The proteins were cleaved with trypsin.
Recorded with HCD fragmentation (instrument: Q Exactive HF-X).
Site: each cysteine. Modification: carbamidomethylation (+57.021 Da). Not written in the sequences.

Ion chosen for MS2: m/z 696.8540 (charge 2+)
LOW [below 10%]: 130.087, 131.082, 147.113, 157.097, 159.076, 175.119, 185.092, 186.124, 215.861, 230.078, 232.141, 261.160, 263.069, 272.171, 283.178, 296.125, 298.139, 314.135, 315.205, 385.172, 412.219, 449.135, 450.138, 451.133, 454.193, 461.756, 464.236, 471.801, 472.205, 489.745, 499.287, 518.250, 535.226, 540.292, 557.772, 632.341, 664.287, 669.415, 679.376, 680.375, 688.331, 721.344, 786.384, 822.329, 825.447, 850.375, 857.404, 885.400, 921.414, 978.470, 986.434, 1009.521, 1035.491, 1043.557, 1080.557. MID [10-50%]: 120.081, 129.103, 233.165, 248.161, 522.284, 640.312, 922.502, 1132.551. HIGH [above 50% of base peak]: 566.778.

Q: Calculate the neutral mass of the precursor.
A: Evaluating 2 × (m/z − 1.00728) gives 1391.693 Da.

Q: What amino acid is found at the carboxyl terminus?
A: Lysine, symbol K.

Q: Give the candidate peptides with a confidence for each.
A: IFPGKEQESETK (99%)

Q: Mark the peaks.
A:
imm F	120.081
y1-H2O	129.103
y1-NH3	130.087
y1	147.113
GK internal	186.124
a2	233.165
y2	248.161
b2	261.160
PGK internal	283.178
PGKE internal	412.219
y4	464.236
y8++	489.745
y9++	518.250
y10-H2O++	557.772
y10++	566.778
y11++	640.312
y6	721.344
y7	850.375
y8	978.470
y9	1035.491
y10	1132.551

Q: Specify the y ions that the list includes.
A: y1, y2, y4, y6, y7, y8, y9, y10 and y11.

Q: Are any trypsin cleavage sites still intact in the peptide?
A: Missed after K5; count 1.

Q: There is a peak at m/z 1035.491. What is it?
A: That's y9 at m/z 1035.491, in other words the last 9 residues (GKEQESETK), charge 1+.

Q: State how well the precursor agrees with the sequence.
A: The error is +0.1 ppm, given a calculated m/z of 696.8539.